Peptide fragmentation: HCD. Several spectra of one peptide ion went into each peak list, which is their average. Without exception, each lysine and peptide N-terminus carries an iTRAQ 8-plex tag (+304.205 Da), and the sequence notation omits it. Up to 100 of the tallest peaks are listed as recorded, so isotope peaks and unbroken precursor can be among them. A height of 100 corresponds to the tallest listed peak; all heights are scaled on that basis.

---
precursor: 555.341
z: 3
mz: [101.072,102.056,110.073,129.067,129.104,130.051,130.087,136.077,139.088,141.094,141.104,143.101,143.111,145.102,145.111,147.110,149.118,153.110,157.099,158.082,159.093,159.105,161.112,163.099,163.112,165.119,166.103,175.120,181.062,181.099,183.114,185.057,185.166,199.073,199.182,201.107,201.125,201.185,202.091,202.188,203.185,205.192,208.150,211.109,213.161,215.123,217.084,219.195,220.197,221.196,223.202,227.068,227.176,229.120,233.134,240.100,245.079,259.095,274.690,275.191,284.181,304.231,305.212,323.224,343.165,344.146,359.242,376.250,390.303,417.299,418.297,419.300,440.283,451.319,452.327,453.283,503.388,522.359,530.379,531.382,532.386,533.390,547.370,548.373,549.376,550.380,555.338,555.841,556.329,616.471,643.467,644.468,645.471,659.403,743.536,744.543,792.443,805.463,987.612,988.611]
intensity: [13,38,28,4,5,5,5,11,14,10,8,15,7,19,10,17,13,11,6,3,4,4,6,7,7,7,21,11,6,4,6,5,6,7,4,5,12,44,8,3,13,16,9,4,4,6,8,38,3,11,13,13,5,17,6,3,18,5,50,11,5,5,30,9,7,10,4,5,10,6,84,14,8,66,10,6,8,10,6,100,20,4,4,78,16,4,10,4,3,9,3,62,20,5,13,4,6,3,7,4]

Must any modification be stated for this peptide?
No modifications to list.

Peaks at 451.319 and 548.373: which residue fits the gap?
Observed 97.054, residue mass 97.053, matched to proline (P).

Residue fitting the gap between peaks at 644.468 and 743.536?
The residue mass of valine (V) is 99.068, which matches the gap of 99.068.

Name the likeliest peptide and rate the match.
ILIVEDEPK
Match confidence: 99%

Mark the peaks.
531.382 [b_2] | 418.297 [b_1] | 548.373 [y_2] | 451.319 [y_1] | 644.468 [b_3] | 274.690 [y_2^2+] | 102.056 [immonium E] | 305.212 [cleaved tag] | 532.386 [b_2 isotope] | 645.471 [b_3 isotope] | 549.376 [y_2 isotope] | 419.300 [b_1 isotope] | 743.536 [b_4] | 275.191 [y_2^2+ isotope] | 452.327 [y_1 isotope] | 344.146 [internal VED] | 555.338 [precursor^3+] | 390.303 [a_1] | 616.471 [a_3] | 503.388 [a_2] | 987.612 [b_6] | 792.443 [y_4] | 659.403 [y_3-H2O] | 988.611 [b_6 isotope] | 744.543 [b_4 isotope] | 533.390 [b_2 2nd isotope] | 550.380 [y_2 2nd isotope]